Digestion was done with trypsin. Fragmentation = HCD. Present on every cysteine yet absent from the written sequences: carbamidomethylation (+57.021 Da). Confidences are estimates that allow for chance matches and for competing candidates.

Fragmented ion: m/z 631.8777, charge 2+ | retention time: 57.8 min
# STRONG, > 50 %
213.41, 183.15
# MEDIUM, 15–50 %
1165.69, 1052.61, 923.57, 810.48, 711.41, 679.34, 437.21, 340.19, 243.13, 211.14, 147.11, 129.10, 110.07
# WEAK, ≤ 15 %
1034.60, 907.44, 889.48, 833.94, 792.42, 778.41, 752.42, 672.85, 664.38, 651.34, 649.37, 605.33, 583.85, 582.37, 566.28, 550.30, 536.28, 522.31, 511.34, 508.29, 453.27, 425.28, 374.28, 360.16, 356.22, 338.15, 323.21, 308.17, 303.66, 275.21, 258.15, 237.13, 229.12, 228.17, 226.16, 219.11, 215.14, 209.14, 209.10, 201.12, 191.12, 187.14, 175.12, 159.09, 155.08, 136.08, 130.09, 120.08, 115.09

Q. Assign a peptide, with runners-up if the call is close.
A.
1. PLELVEAHVKK (confidence 0.99)

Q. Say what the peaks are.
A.
imm. H 110.07
y1-H2O 129.10
y1-NH3 130.09
y1 147.11
a2 183.15
internal VE-CO 201.12
internal AH 209.10
internal HV-CO 209.14
b2 211.14
internal LE-CO 215.14
internal VK 228.17
internal VE 229.12
internal HV 237.13
internal LE 243.13
y2 275.21
internal AHV 308.17
internal EAH 338.15
b3 340.19
internal LEL 356.22
y3 374.28
a4 425.28
internal VEAH 437.21
b4 453.27
y4 511.34
y5 582.37
y6 711.41
b7 752.42
y7 810.48
b8 889.48
y8 923.57
y9-H2O 1034.60
y9 1052.61
y10 1165.69

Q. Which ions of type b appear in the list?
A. b2, b3, b4, b7 and b8.

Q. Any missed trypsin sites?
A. After K10; 1 in total.

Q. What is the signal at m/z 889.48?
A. The peak at m/z 889.48 is assigned to b8, which represents the first 8 residues (PLELVEAH), charge 1+.

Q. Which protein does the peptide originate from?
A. SWI/SNF complex subunit SMARCC1 (SMARCC1, Q92922, Homo sapiens), residues 730 to 740.